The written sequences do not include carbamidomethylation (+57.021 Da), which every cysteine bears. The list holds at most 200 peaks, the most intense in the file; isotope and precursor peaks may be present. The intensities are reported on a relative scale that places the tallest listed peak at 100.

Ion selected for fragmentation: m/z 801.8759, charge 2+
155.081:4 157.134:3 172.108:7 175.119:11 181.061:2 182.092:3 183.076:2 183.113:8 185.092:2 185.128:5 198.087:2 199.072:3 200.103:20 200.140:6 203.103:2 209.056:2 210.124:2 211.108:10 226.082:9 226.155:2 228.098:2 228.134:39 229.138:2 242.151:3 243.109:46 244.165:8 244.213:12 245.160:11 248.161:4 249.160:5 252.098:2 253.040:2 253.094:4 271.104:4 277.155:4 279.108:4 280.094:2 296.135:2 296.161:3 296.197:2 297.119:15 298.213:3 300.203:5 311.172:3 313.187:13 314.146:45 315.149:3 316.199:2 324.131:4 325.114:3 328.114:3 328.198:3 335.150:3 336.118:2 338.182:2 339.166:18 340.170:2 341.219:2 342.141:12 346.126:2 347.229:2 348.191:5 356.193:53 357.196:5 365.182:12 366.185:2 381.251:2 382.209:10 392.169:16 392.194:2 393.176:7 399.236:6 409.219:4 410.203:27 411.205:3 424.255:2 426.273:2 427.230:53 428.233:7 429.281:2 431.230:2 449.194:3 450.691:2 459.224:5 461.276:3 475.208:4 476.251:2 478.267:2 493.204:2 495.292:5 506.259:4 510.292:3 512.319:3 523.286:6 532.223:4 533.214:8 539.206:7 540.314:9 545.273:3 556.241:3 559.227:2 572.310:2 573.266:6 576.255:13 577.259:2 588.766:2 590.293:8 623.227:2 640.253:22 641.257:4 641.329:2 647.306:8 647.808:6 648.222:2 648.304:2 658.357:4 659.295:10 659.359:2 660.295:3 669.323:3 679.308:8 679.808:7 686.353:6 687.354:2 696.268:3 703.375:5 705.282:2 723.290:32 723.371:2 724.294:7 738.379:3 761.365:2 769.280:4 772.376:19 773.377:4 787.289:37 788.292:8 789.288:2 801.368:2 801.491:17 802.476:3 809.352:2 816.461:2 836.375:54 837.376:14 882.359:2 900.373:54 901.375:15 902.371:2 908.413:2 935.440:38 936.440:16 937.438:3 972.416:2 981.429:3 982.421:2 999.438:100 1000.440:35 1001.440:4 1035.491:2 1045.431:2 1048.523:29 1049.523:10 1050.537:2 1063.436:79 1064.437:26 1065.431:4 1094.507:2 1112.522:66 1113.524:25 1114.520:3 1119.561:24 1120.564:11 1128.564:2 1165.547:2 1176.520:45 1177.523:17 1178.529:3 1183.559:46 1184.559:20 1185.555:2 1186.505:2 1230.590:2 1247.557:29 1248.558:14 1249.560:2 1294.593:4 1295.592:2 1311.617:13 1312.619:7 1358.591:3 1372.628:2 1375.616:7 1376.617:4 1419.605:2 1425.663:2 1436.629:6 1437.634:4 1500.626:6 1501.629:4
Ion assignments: 175.119 y1 +R, 335.150 y2 +C, 392.169 y3 +G, 539.206 y4 +M(ox), 640.253 y5 +T, 787.289 y6 +M(ox), 900.373 y7 +L, 450.691 y7(2+), 1063.436 y8 +Y, 532.223 y8(2+), 1176.520 y9 +L, 588.766 y9(2+), 1247.557 y10 +A, 1375.616 y11 +Q, 228.134 b2 +IN, 356.193 b3 +Q, 427.230 b4 +A, 540.314 b5 +L, 703.375 b6 +Y, 816.461 b7 +L, 475.208 y4-CH4SO, 576.255 y5-CH4SO, 623.227 y5-NH3, 723.290 y6-CH4SO, 769.280 y6-H2O, 836.375 y7-CH4SO, 882.359 y7-H2O, 999.438 y8-CH4SO, 1045.431 y8-H2O, 1112.522 y9-CH4SO, 1183.559 y10-CH4SO, 1311.617 y11-CH4SO, 1358.591 y11-NH3, 679.308 y11-H2O(2+), 1425.663 y12-CH4SO, 210.124 b2-H2O, 211.108 b2-NH3, 338.182 b3-H2O, 339.166 b3-NH3, 409.219 b4-H2O, 410.203 b4-NH3, 523.286 b5-NH3, 686.353 b6-NH3, 200.140 a2, 328.198 a3, 399.236 a4, 512.319 a5, 157.134 AL-CO internal, 172.108 QA-CO internal, 185.128 AL internal, 200.103 QA internal, 243.109 NQ internal, 249.160 LY-CO internal, 277.155 LY internal, 313.187 QAL internal, 314.146 NQA internal, 348.191 ALY internal, 461.276 ALYL internal, 476.251 QALY internal, 229.138 b2 isotope, 315.149 NQA internal isotope, 340.170 b3-NH3 isotope, 357.196 b3 isotope, 393.176 y3 isotope, 411.205 b4-NH3 isotope, 428.233 b4 isotope, 577.259 y5-CH4SO isotope, 641.257 y5 isotope, 679.808 y11-H2O(2+) isotope, 687.354 b6-NH3 isotope, 724.294 y6-CH4SO isotope, 788.292 y6 isotope, 837.376 y7-CH4SO isotope, 901.375 y7 isotope, 902.371 y7 2nd isotope, 1000.440 y8-CH4SO isotope, 1001.440 y8-CH4SO 2nd isotope, 1064.437 y8 isotope, 1065.431 y8 2nd isotope, 1113.524 y9-CH4SO isotope, 1114.520 y9-CH4SO 2nd isotope, 1177.523 y9 isotope, 1178.529 y9 2nd isotope, 1184.559 y10-CH4SO isotope, 1185.555 y10-CH4SO 2nd isotope, 1248.558 y10 isotope, 1249.560 y10 2nd isotope, 1312.619 y11-CH4SO isotope, 1376.617 y11 isotope
Leading candidate: INQALYLM(ox)TM(ox)GCR - high
Elemental formula: C66H111N19O21S3
Calculated mass: 1601.7364 Da
Precursor mass error: +0.5 ppm
Share of listed intensity explained: 71%
Backbone bonds with an ion: 11 of 12
Neutral mass: 1601.737 Da
Stretches of unproven order: I1-N2

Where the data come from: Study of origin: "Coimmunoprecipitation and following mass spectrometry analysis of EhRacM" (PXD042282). Sample origin: Entamoeba histolytica HM-1:IMSS. Sample conditions: strain: HM-1:IMSS; material: trophozoites; genotype: empty vector (pEhEx-HA mock); treatment: DSP crosslinking; medium: BIS medium; extract: anti-HA co-immunoprecipitation eluate. The peptides result from digestion with trypsin. Run on Orbitrap Fusion Lumos.